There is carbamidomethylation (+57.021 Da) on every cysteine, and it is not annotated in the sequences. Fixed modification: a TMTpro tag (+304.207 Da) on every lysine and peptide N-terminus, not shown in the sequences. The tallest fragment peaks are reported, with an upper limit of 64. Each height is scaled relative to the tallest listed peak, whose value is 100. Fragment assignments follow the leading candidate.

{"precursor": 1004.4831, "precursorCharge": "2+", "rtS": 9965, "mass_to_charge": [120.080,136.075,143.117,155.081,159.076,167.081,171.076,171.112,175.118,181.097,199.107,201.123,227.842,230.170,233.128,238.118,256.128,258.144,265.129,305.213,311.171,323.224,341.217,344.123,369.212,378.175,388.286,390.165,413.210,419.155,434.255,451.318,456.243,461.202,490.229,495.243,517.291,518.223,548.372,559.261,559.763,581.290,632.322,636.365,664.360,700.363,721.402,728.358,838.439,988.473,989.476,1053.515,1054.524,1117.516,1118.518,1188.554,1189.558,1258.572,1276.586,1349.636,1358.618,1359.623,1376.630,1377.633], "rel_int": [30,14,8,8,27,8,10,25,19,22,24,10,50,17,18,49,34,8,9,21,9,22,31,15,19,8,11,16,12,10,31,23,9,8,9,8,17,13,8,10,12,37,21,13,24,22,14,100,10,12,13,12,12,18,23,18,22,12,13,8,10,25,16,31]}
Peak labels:
632.322: y7
434.255: b1 +E
581.290: b2 +M[Oxidation]
728.358: b3 +F
988.473: b5 +PY
1117.516: b6 +E
1188.554: b7 +A
1376.630: b9 +ST
159.076: y2-18
517.291: b2-64
664.360: b3-64
1053.515: b6-64
1358.618: b9-18
700.363: a3
238.118: int(PTG-18)
256.128: int(PTG)
258.144: int(GIS)
369.212: int(PTGI)
390.165: int(PYE)
456.243: int(PTGIS)
461.202: int(PYEA)
120.080: Imm-F
136.075: Imm-Y
305.213: cleaved tag
989.476: b5 13C
1054.524: b6-64 13C
1118.518: b6 13C
1189.558: b7 13C
Putative IDs:
  EM[Oxidation]FPYEASTPTGISAS (0.85)
Modified residues: oxidation on M2 | Intensity explained: 54% | Backbone bonds with an ion: 7 of 15 | From protein: Lamina-associated polypeptide 2, isoforms beta/gamma (TMPO, P42167) | Position in protein: 347-362 | Taxon: Homo sapiens | Measured neutral mass: 2006.952 Da | Peptide ends: one end was not made by the enzyme

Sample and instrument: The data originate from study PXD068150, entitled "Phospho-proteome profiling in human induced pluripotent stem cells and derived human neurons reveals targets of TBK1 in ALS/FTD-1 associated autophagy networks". Material from Homo sapiens was analysed. Sample conditions: method: TMTpro 18-plex, Orbitrap HCD MS2. Cleaved with trypsin. Fragmentation technique: HCD.